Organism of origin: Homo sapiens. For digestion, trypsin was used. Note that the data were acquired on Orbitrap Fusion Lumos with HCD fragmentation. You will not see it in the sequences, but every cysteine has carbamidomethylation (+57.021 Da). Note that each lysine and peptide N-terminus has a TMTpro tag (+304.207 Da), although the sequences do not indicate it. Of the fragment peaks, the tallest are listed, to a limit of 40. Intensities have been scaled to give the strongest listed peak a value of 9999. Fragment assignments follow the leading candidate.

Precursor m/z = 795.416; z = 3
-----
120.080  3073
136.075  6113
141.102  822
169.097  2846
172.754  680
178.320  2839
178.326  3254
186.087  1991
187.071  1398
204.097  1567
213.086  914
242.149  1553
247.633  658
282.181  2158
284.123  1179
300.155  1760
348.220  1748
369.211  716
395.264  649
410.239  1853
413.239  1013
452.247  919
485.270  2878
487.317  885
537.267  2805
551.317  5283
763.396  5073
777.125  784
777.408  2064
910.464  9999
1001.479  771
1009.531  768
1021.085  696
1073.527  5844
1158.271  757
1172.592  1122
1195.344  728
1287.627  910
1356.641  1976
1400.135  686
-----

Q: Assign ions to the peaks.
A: 910.464 (b5); 136.075 (imm(Y)); 1073.527 (b6); 551.317 (b2); 763.396 (b4); 120.080 (imm(F)); 485.270 (y5); 169.097 (int(PA)); 282.181 (int(LPA)); 186.087 (y2-H2O); 1356.641 (b9-H2O); 410.239 (int(PALQ)); 300.155 (y3-NH3); 204.097 (y2); 242.149 (int(LQ)); 187.071 (y2-NH3); 1172.592 (b7); 413.239 (int(IADL)); 452.247 (b1); 213.086 (int(PD)); 1287.627 (b8); 487.317 (b2-CH4SO); 141.102 (int(PA-CO)); 1009.531 (b6-CH4SO); 395.264 (int(LLPA))

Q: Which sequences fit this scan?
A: M(ox)VPDFYVDSIADLLPALQG
Posterior probability: 99%

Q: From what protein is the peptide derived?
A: Glycerol-3-phosphate phosphatase (PGP, A6NDG6), residues 303 to 321.

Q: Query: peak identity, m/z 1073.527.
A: The ion b6 gives the peak at m/z 1073.527; it corresponds to the first 6 residues (MVPDFY), charge 1+.

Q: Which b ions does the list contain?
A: b1, b2, b4, b5, b6, b7 and b8.